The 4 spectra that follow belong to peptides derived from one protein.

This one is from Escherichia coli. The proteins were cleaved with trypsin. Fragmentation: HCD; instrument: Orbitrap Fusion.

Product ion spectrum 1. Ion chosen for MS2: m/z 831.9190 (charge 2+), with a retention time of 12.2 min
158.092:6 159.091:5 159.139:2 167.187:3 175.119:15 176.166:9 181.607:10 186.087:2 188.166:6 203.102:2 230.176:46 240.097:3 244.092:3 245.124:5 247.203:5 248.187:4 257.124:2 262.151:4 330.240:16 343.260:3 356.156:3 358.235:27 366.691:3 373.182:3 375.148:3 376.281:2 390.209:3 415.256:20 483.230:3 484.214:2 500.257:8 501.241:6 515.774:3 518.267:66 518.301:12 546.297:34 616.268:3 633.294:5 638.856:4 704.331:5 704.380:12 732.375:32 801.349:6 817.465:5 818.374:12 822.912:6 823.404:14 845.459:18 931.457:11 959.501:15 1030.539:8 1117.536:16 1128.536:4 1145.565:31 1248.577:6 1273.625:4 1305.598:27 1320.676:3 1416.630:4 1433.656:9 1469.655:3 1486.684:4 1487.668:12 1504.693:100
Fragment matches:
m/z 175.119: y1 +R
m/z 262.151: y2 +S
m/z 390.209: y3 +Q
m/z 518.267: y4 +Q
m/z 633.294: y5 +D
m/z 704.331: y6 +A
m/z 818.374: y7 +N
m/z 931.457: y8 +L
m/z 1117.536: y9 +W
m/z 1248.577: y10 +M
m/z 1305.598: y11 +G
m/z 732.375: b4
m/z 845.459: b5 +L
m/z 959.501: b6 +N
m/z 1030.539: b7 +A
m/z 1145.565: b8 +D
m/z 1273.625: b9 +Q
m/z 158.092: y1-NH3
m/z 245.124: y2-NH3
m/z 373.182: y3-NH3
m/z 500.257: y4-H2O
m/z 501.241: y4-NH3
m/z 616.268: y5-NH3
m/z 801.349: y7-NH3
m/z 1128.536: b8-NH3
m/z 518.301: a3
m/z 822.912: precursor-H2O^2
m/z 823.404: precursor-NH3^2
m/z 186.087: internal-NA
m/z 244.092: internal-DQ
m/z 257.124: internal-QQ
m/z 375.148: internal-GMW
m/z 159.091: immonium W
Top candidate: (+229.16)-QGMWLNADQQSR (99%)

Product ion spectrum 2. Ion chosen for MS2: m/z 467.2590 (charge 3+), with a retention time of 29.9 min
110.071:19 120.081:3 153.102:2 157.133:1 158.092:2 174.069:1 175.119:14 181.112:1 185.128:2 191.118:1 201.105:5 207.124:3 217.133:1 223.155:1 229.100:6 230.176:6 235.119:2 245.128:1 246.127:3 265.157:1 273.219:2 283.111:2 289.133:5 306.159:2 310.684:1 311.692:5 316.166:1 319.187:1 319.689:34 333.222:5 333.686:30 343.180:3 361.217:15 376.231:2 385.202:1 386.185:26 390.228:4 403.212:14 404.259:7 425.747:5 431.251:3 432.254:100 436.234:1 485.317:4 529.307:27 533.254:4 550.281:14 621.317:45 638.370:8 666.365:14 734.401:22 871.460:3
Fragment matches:
m/z 175.119: y1 +R
m/z 306.159: y2 +M
m/z 403.212: y3 +P
m/z 550.281: y4 +F
m/z 621.317: y5 +A
m/z 734.401: y6 +I
m/z 871.460: y7 +H
m/z 436.234: y7^2
m/z 432.254: b2 +(+229.16)-MA
m/z 529.307: b3 +P
m/z 666.365: b4 +H
m/z 333.686: b4^2
m/z 390.228: b5^2 +I
m/z 425.747: b6^2 +A
m/z 158.092: y1-NH3
m/z 289.133: y2-NH3
m/z 385.202: y3-H2O
m/z 386.185: y3-NH3
m/z 533.254: y4-NH3
m/z 404.259: a2
m/z 157.133: internal-IA-CO
m/z 185.128: internal-IA
m/z 201.105: internal-PM-CO
m/z 207.124: internal-PH-CO
m/z 217.133: internal-FP-CO
m/z 229.100: internal-PM
m/z 235.119: internal-PH
m/z 245.128: internal-FP
m/z 316.166: internal-AFP
m/z 110.071: immonium H
m/z 120.081: immonium F
Top candidate: (+229.16)-MAPHIAFPMR (99%)

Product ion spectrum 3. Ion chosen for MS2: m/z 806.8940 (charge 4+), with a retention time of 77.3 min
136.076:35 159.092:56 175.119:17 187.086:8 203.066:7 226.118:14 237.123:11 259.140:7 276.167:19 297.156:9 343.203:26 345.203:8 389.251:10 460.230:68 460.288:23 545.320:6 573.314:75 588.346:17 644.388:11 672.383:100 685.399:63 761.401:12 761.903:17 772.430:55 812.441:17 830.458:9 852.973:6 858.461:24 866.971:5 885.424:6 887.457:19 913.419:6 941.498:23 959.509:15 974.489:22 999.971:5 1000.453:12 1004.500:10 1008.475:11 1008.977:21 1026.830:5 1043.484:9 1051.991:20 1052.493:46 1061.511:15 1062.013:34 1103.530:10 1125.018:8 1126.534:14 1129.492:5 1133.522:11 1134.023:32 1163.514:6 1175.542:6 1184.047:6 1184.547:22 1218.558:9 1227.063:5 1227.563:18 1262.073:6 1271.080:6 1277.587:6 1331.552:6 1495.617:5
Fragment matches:
m/z 175.119: y1 +R
m/z 276.167: y2 +T
m/z 389.251: y3 +I
m/z 460.288: y4 +A
m/z 588.346: y5 +Q
m/z 685.399: y6 +P
m/z 343.203: y6^2
m/z 772.430: y7 +S
m/z 887.457: y8 +D
m/z 974.489: y9 +S
m/z 1103.530: y10 +E
m/z 1218.558: y11 +D
m/z 1008.475: y18^2
m/z 1051.991: y19^2 +S
m/z 1133.522: y20^2 +Y
m/z 1184.047: y21^2 +T
m/z 672.383: b4
m/z 858.461: b5 +W
m/z 959.509: b6 +T
m/z 761.401: b11^2
m/z 1061.511: b16^2
m/z 1227.063: b19^2 +ESD
m/z 259.140: y2-NH3
m/z 999.971: y18-NH3^2
m/z 1043.484: y19-NH3^2
m/z 1125.018: y20-NH3^2
m/z 1175.542: y21-NH3^2
m/z 941.498: b6-H2O
m/z 1262.073: b20-NH3^2
m/z 830.458: a5
m/z 203.066: internal-SD
m/z 226.118: internal-PQ
m/z 297.156: internal-PQA
m/z 136.076: immonium Y
m/z 159.092: immonium W
m/z 761.903: b11^2 13C
m/z 1008.977: y18^2 13C
m/z 1052.493: y19^2 13C
m/z 1062.013: b16^2 13C
Top candidate: (+229.16)-DDIVWTYSGVRPLC(+57.02)DDESDSPQAITR (99%)

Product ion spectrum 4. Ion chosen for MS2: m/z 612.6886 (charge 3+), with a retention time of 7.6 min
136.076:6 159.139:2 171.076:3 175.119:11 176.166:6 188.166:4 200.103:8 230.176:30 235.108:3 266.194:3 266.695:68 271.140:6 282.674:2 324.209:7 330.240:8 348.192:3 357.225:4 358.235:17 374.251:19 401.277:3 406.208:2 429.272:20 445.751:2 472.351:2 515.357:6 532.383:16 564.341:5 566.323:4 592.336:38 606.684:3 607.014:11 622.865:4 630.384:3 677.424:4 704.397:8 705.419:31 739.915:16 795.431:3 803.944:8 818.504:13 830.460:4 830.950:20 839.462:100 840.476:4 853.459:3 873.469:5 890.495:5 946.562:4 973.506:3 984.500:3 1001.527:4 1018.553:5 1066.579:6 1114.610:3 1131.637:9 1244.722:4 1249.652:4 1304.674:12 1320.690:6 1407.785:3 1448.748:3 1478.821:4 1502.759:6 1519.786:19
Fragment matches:
m/z 175.119: y1 +R
m/z 532.383: y2 +K(+229.16)
m/z 266.695: y2^2
m/z 324.209: y3^2 +D
m/z 890.495: y5 +NE
m/z 445.751: y5^2
m/z 1018.553: y6 +Q
m/z 1131.637: y7 +L
m/z 566.323: y7^2
m/z 1244.722: y8 +I
m/z 622.865: y8^2
m/z 1407.785: y9 +Y
m/z 704.397: y9^2
m/z 1478.821: y10 +A
m/z 739.915: y10^2
m/z 358.235: b1 +(+229.16)-Q
m/z 429.272: b2 +A
m/z 592.336: b3 +Y
m/z 705.419: b4 +I
m/z 818.504: b5 +L
m/z 946.562: b6 +Q
m/z 1304.674: b9 +NED
m/z 515.357: y2-NH3
m/z 630.384: y3-NH3
m/z 873.469: y5-NH3
m/z 1001.527: y6-NH3
m/z 1114.610: y7-NH3
m/z 330.240: a1
m/z 401.277: a2
m/z 564.341: a3
m/z 677.424: a4
m/z 606.684: precursor-H2O^3
m/z 607.014: precursor-NH3^3
m/z 235.108: internal-AY
m/z 348.192: internal-AYI
m/z 136.076: immonium Y
Top candidate: (+229.16)-QAYILQNEDK(+229.16)R (99%)

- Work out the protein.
  Aerobic glycerol-3-phosphate dehydrogenase (glpD, P13035).

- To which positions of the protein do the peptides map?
  MAPHIAFPMR (77-86), QAYILQNEDKR (244-254), DDIVWTYSGVRPLCDDESDSPQAITR (307-332), QGMWLNADQQSR (473-484).

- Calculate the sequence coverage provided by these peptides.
  Out of 501 residues, 59; that is 12%.